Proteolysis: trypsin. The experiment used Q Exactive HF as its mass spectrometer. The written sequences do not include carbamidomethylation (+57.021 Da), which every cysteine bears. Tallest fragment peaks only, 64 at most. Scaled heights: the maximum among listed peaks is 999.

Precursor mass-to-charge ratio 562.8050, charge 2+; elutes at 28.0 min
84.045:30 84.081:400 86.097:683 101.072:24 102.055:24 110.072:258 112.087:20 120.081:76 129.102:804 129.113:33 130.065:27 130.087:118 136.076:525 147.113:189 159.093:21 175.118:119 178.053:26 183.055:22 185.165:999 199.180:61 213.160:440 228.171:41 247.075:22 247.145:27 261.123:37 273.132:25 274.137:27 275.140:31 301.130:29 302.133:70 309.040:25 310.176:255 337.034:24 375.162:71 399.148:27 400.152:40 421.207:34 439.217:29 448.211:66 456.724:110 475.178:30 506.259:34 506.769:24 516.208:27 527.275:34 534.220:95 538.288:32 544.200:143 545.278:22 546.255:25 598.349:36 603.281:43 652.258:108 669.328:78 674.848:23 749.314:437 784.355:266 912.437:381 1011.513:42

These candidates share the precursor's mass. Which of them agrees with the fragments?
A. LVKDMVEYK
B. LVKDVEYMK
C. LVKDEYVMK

Option A, LVKDMVEYK. Matching b and y ions: 10 for A, 8 for B and 8 for C.

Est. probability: 99%
Fragment matches: {"y1": 147.113, "y2": 310.176, "y3": 439.217, "y4": 538.288, "y5": 669.328, "y6": 784.355, "y7(2+)": 456.724, "y8": 1011.513, "y8(2+)": 506.259, "b2": 213.160, "y1-H2O": 129.102, "y1-NH3": 130.087, "y3-H2O": 421.207, "y7-NH3(2+)": 448.211, "a2": 185.165, "internal VK": 228.171, "internal DM": 247.075, "Imm-E-H2O": 84.045, "Imm-K-NH3": 84.081, "Imm-L/I": 86.097, "Imm-E": 102.055, "Imm-Y": 136.076}